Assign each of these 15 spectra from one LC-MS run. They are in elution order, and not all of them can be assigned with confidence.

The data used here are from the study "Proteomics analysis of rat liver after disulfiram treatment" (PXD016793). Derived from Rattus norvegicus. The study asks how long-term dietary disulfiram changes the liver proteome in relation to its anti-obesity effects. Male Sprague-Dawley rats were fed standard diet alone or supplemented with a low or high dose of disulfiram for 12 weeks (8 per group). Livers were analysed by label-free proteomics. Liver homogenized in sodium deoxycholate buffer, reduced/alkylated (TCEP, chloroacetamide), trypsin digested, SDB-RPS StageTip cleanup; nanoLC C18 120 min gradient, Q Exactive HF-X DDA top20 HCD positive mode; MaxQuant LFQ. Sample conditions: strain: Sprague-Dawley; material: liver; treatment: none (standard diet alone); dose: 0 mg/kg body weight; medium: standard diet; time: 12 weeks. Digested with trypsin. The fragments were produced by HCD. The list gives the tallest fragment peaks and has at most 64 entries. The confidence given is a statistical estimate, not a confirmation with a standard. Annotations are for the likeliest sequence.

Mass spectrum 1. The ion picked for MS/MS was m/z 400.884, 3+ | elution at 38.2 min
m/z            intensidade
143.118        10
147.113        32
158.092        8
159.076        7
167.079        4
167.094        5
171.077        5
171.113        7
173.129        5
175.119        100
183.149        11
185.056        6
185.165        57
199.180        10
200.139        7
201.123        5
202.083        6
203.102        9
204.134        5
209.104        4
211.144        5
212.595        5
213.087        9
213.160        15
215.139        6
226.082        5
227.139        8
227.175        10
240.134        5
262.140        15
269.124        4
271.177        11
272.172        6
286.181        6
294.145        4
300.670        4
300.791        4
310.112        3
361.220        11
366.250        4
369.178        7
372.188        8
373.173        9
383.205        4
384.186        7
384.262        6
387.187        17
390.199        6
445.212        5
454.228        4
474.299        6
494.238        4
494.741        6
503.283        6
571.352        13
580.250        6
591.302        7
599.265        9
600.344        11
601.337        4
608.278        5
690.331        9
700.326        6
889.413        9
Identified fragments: y1 (147.113) | a2 (185.165) | b2 (213.160) | y7²⁺ (445.212) | y8²⁺ (494.741) | y7 (889.413)
Assignment: VLVAQH(+57.02)DAYK
Confidence: long shot, 35%

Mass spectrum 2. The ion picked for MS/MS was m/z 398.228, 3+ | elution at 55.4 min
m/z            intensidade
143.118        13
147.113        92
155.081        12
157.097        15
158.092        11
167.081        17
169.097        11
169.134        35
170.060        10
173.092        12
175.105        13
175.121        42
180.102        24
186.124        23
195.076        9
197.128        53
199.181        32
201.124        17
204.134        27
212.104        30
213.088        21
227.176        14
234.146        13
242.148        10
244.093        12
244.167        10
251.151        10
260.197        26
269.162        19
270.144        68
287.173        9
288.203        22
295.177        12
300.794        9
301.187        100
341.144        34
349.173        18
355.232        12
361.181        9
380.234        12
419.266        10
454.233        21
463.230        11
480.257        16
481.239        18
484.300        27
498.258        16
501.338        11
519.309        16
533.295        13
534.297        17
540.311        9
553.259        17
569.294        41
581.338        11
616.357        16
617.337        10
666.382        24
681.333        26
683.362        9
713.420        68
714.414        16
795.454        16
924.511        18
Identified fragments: y1 (147.113) | b3-H2O (251.151) | y2 (260.197) | b3 (269.162) | internal-PDQ (341.144) | internal-QLL (355.232) | internal-PDQL (454.233) | b5-NH3 (463.230) | b5 (480.257) | y4 (501.338) | y5 (616.357) | y6 (713.420) | y8 (924.511)
Assignment: T(-18.01)GKPNPDQLLK
Confidence: very likely, 85%
Elemental formula: C53H89N15O16; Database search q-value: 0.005; Stretches of unproven order: T1-K3, P4-N5, Q8-L9

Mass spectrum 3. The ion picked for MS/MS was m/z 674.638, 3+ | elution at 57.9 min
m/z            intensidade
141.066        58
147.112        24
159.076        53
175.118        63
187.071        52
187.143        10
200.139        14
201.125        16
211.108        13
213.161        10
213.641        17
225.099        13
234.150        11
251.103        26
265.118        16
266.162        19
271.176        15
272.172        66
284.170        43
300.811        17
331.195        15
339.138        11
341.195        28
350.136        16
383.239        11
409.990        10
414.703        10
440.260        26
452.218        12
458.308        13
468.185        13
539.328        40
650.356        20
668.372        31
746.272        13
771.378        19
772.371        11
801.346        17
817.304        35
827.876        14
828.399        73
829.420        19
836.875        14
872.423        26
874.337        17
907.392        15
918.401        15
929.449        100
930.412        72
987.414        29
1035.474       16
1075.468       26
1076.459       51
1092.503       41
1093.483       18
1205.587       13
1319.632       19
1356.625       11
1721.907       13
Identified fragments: y1 (147.112) | a2 (159.076) | b2 (187.071) | internal-SH (225.099) | internal-YT (265.118) | internal-SHN (339.138) | y2 (341.195) | b3 (350.136) | y6²⁺ (414.703) | y3 (440.260) | internal-ESHN (468.185) | y4 (539.328) | y5-H2O (650.356) | y5 (668.372) | y12²⁺ (772.371) | b7 (817.304) | y13-H2O²⁺ (827.876) | y6 (828.399) | y13²⁺ (836.875) | y7 (929.449) | b8 (930.412) | b9-H2O (1075.468) | y8 (1092.503) | y9 (1205.587) | y10 (1319.632)
Assignment: ADYESHNLYTC(+57.02)EVVH(+57.02)K
Confidence: long shot, 25%
Runners-up: ADYESHNLYTC(+57.02)E(+57.02)VVHK [long shot, 5%]
Same sequence; the site is what is uncertain.

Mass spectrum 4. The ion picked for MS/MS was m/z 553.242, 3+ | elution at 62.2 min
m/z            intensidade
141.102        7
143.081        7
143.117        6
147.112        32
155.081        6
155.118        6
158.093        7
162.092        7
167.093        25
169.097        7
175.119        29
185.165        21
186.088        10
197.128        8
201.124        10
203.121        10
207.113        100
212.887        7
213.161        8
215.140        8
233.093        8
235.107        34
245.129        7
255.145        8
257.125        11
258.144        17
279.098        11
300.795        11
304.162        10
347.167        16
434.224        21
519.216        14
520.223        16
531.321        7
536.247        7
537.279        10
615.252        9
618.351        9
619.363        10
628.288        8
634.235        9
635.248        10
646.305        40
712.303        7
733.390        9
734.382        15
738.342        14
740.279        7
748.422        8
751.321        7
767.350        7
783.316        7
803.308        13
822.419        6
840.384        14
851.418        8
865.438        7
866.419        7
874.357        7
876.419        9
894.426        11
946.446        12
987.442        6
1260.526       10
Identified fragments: y1 (147.112) | y3²⁺ (167.093) | a2 (207.113) | b2 (235.107) | y2-H2O (258.144) | y4 (434.224) | y6-H2O (628.288) | y6 (646.305) | y12²⁺ (712.303) | y7 (840.384) | y8 (987.442) | y11 (1260.526)
Assignment: YAYDSAFH(+57.02)PDTGEK
Confidence: likely, 75%

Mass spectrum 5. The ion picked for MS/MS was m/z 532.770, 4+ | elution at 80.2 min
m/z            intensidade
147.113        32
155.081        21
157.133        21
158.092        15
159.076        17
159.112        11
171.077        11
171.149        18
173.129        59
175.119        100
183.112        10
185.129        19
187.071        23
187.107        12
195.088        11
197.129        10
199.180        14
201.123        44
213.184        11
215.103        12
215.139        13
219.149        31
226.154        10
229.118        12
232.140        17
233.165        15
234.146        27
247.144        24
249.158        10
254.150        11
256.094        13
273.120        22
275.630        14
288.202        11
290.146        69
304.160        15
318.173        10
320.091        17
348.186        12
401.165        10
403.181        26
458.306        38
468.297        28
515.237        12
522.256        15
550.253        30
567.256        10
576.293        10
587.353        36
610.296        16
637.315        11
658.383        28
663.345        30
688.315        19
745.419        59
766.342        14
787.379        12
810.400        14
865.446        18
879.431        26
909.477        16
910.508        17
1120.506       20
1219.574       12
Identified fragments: y1 (147.113) | y2 (234.146) | b5²⁺ (275.630) | y3 (348.186) | b4 (403.181) | a5 (522.256) | b5 (550.253) | y5 (576.293) | y11²⁺ (610.296) | b6 (663.345) | b7 (810.400) | b8 (909.477) | y10 (1120.506) | y11 (1219.574)
Assignment: AHGHFLFVVGEDDKN(+0.98)LNSK
Confidence: likely, 75%
Runners-up: AHGHFLFVVGEDDKNLN(+0.98)SK [long shot, 10%]
Same sequence; the site is what is uncertain.

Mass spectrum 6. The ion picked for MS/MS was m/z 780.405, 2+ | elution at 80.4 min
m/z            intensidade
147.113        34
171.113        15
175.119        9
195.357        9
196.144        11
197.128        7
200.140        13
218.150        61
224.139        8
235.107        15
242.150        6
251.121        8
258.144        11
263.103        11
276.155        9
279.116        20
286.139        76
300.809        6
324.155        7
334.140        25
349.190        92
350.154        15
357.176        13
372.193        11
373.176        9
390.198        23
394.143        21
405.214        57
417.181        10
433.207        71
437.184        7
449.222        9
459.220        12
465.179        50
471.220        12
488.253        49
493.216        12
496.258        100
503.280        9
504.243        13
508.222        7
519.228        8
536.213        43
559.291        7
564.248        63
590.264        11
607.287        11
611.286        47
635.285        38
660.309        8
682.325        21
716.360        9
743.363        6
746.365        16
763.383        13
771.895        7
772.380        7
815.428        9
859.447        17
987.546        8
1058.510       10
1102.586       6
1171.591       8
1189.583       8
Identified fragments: y1 (147.113) | b2-H2O (224.139) | b2 (242.150) | y2-H2O (258.144) | y2 (276.155) | b3-NH3 (372.193) | y3-NH3 (373.176) | y3 (390.198) | b4-NH3 (459.220) | y4 (503.280) | y6 (746.365) | precursor-NH3²⁺ (771.895) | y7 (859.447) | y8 (987.546) | y10 (1171.591)
Assignment: QLFSD(-18.01)KLNEINEK
Confidence: long shot, 35%
Runners-up: QLFS(-18.01)DKLNEINEK [long shot, 5%]
Same sequence; the site is what is uncertain.

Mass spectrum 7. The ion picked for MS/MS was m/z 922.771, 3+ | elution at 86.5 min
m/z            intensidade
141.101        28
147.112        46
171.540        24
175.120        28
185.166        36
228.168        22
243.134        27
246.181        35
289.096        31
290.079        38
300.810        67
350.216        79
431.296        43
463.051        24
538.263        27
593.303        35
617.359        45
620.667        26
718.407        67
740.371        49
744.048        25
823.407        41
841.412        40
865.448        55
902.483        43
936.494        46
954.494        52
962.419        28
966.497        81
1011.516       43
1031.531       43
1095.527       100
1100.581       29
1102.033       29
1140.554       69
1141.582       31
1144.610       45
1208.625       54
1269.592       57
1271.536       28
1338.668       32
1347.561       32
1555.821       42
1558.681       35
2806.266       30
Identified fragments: y1 (147.112) | a2 (185.166) | y2-H2O (228.168) | internal-EL (243.134) | y2 (246.181) | internal-EC(+57.02) (290.079) | b3 (350.216) | y3 (431.296) | b5 (593.303) | y5 (617.359) | y6 (718.407) | b6 (740.371) | b7-H2O (823.407) | b7 (841.412) | y7 (865.448) | b8-H2O (936.494) | b8 (954.494) | y8 (966.497) | b9 (1011.516) | y9-CH4SO (1031.531) | y9 (1095.527) | b10 (1140.554) | y10-CH4SO (1144.610) | y10 (1208.625) | b11 (1269.592) | b13 (1558.681)
Assignment: VIHNEFTLGEEC(+57.02)ELETM(+15.99)TGEK(+57.02)VK
Confidence: likely, 75%

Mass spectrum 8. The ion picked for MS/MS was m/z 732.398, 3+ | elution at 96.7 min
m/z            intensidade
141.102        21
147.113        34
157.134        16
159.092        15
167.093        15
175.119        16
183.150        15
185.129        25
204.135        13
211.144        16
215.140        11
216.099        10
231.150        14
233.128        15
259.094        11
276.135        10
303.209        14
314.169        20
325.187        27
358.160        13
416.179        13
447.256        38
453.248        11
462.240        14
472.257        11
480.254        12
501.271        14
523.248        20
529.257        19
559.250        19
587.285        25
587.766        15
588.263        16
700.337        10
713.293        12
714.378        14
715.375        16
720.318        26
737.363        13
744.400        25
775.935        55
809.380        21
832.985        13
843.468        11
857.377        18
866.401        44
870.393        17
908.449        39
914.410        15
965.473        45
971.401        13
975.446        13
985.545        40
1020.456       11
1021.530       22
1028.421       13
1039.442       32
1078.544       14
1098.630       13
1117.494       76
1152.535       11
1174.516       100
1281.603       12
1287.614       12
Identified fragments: y1 (147.113) | y6 (744.400) | y14²⁺ (775.935) | y7 (843.468) | y9 (985.545) | y10 (1098.630)
Assignment: ASNTSALPINQIAAVSQRPEK
Confidence: very likely, 85%
Elemental formula: C93H159N29O32; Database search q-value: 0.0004; Stretches of unproven order: A1-L7, P8-Q11, S16-E20

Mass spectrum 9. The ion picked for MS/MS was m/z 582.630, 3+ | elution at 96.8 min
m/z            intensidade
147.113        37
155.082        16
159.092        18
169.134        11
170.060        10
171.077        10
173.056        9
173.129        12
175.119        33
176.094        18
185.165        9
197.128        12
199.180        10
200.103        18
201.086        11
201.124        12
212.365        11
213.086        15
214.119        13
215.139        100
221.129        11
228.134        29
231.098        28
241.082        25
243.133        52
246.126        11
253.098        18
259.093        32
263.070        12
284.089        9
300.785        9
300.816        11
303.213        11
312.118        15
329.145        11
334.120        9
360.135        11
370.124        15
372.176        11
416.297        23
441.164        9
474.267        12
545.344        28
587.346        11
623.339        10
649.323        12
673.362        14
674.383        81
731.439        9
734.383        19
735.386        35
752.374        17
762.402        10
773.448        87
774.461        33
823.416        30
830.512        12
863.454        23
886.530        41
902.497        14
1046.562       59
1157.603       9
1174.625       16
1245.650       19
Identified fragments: y1 (147.113) | internal-AQ (200.103) | internal-EA (201.086) | a2 (215.139) | internal-Q(+0.98)E-CO (231.098) | internal-Q(+0.98)E-H2O (241.082) | b2 (243.133) | internal-Q(+0.98)E (259.093) | y2 (303.213) | internal-EAQ (329.145) | internal-AQC(+57.02) (360.135) | b3 (372.176) | y3 (416.297) | y4 (545.344) | y10²⁺ (623.339) | y5 (674.383) | y12²⁺ (752.374) | y6 (773.448) | y7 (886.530) | y8 (1046.562) | y9-NH3 (1157.603) | y9 (1174.625) | y10 (1245.650)
Assignment: IQ(+0.98)EEAQC(+57.02)LVEELRK
Confidence: near certain, 98%
Elemental formula: C73H124N20O27S; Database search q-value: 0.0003; Stretches of unproven order: I1-Q2

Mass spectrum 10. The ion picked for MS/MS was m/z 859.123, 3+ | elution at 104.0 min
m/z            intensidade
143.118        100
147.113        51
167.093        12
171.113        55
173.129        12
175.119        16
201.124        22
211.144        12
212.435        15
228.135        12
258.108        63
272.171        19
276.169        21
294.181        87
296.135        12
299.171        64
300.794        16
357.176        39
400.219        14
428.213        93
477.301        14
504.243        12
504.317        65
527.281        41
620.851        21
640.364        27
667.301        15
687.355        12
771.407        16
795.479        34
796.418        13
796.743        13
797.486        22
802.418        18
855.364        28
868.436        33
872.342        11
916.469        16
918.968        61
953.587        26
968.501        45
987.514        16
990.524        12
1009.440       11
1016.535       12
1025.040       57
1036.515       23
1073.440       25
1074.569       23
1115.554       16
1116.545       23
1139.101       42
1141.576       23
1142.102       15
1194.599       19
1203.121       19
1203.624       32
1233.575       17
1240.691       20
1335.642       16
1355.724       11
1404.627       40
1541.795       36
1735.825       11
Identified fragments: a2 (143.118) | y1 (147.113) | b2 (171.113) | internal-VT-CO (173.129) | internal-VT (201.124) | internal-PI (211.144) | internal-VQ (228.135) | internal-QE (258.108) | y2-H2O (276.169) | y2 (294.181) | internal-TH(+57.02) (296.135) | b3 (299.171) | internal-VQE (357.176) | a4 (400.219) | b4 (428.213) | y8²⁺ (477.301) | y4 (504.317) | b5 (527.281) | y11²⁺ (620.851) | b6 (640.364) | y14²⁺ (771.407) | y7 (797.486) | y21³⁺ (802.418) | y15²⁺ (868.436) | y16²⁺ (918.968) | y8 (953.587) | y17²⁺ (968.501) | b9-H2O (1016.535) | y18²⁺ (1025.040) | b19²⁺ (1036.515) | y19²⁺ (1074.569) | y20²⁺ (1139.101) | b21²⁺ (1141.576) | y21-NH3²⁺ (1194.599) | y21²⁺ (1203.121) | b11-NH3 (1203.624) | y11 (1240.691) | b12 (1335.642) | y12 (1355.724) | y14 (1541.795)
Assignment: AVQEVLVTH(+57.02)GEDTADRPPVPIFK
Confidence: likely, 75%

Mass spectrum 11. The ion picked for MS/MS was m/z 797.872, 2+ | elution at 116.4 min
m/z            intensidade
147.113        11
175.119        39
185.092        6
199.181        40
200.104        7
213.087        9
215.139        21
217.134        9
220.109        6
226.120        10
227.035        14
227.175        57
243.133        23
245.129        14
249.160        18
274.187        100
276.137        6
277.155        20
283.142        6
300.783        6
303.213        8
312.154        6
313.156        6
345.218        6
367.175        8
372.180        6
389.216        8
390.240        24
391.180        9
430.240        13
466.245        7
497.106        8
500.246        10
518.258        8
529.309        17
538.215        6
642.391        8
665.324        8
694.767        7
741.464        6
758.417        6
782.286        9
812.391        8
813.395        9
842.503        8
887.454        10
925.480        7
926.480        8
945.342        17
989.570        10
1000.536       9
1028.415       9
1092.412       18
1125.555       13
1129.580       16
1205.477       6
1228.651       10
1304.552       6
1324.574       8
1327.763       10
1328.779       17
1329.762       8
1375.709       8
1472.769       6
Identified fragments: a2 (199.181) | b2 (227.175) | b3 (390.240) | y3 (391.180) | y4 (538.215) | y6 (782.286) | y7 (945.342) | y8-CH4SO (1028.415) | y8 (1092.412)
Assignment: ILYLFYEDM(+15.99)KED
Confidence: near certain, 99%
Elemental formula: C74H107N13O24S; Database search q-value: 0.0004; Stretches of unproven order: E7-D8, K10-D12

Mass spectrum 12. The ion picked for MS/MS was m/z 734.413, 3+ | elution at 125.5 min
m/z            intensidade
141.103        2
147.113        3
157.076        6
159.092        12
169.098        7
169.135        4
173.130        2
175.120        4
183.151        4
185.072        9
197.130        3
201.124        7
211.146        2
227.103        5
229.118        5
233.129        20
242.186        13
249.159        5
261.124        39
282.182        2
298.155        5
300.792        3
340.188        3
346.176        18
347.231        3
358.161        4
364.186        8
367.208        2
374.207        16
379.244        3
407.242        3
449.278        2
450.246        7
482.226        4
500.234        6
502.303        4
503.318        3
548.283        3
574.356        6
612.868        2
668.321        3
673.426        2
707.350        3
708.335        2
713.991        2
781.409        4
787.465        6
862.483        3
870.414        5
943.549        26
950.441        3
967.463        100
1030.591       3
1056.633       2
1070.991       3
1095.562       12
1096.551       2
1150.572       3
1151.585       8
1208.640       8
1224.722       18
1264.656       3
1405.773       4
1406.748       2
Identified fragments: a2 (173.130) | y1 (175.120) | b2 (201.124) | b3-H2O (346.176) | b3 (364.186) | y7²⁺ (367.208) | y12²⁺ (612.868) | y17²⁺ (862.483) | y9 (943.549) | y10 (1056.633) | y12 (1224.722)
Assignment: LSYLPATTEPALPIPGHGLPR at M+1
Confidence: very likely, 90%
Elemental formula: C102H162N26O28; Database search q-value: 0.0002; Stretches of unproven order: L1-S2, P5-E9, P10-A11, P13-I14, P15-P20

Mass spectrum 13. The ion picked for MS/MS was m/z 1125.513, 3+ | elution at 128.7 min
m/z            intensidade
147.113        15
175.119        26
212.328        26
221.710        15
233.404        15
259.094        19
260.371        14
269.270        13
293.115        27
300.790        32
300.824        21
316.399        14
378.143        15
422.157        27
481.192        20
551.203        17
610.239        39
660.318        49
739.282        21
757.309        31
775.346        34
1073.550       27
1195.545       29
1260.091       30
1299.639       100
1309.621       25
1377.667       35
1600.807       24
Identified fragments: y1 (175.119) | internal-EE (259.094) | internal-YE (293.115) | internal-YEE (422.157) | b4 (481.192) | b5 (610.239) | y5 (660.318) | b6-H2O (739.282) | b6 (757.309) | y6 (775.346) | y9 (1073.550) | y11 (1299.639) | y14 (1600.807)
Assignment: STYEEFVEGTGSLEEDTSLPEGLKDWNQGR at M+1
Confidence: very likely, 90%
Elemental formula: C145H217N37O56; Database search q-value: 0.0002; Stretches of unproven order: S1-E4, V7-D16, T17-L19, P20-E21, G22-K24, W26-G29

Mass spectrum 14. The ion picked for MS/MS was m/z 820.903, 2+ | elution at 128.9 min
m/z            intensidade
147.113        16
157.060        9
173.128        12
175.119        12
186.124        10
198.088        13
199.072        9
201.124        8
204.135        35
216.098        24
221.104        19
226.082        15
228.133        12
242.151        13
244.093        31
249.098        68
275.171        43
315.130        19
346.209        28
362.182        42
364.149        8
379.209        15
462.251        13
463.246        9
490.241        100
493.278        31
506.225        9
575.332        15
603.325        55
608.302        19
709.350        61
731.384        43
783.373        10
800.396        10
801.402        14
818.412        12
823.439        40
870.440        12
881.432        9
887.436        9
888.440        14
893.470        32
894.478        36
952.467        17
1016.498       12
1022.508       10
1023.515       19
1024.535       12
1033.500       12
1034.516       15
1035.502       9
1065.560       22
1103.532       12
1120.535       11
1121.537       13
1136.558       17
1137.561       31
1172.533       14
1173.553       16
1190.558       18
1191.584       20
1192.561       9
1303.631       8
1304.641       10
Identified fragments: y1 (175.119) | y14-NH3²⁺ (783.373) | y7 (881.432) | y8 (952.467) | y9 (1065.560)
Assignment: GTADMVLAELYVSDR at M+1
Confidence: toss-up, 50%
Runners-up: DLKSSLSSSETSSQGK [long shot, 5%]
The fragments do not clearly separate these candidates.

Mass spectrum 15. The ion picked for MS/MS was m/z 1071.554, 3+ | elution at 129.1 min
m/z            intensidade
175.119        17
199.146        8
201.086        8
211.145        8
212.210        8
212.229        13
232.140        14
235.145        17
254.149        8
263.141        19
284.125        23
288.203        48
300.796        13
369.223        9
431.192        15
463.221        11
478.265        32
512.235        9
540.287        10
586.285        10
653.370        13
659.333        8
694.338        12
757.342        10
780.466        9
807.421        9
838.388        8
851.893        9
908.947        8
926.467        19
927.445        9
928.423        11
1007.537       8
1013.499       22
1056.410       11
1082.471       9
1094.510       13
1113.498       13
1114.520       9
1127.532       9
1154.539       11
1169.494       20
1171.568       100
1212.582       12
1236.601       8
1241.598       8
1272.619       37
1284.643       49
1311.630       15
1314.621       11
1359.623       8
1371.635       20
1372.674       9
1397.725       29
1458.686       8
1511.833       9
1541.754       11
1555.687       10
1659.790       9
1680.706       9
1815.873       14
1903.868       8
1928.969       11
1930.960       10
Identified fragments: y1 (175.119) | internal-AE (201.086) | a2 (235.145) | b2 (263.141) | internal-PGE (284.125) | y2 (288.203) | internal-PGEF (431.192) | b4 (463.221) | y4 (540.287) | y11²⁺ (586.285) | y5 (653.370) | b6-H2O (659.333) | b15²⁺ (851.893) | y8 (926.467) | y9 (1013.499) | y11-NH3 (1154.539) | y11 (1171.568) | b11 (1272.619) | y12 (1284.643) | y13 (1397.725) | b16 (1815.873) | b17 (1928.969)
Assignment: VYAELTVSH(+57.02)QSPGEFLLITGSGSELHDLR
Confidence: long shot, 35%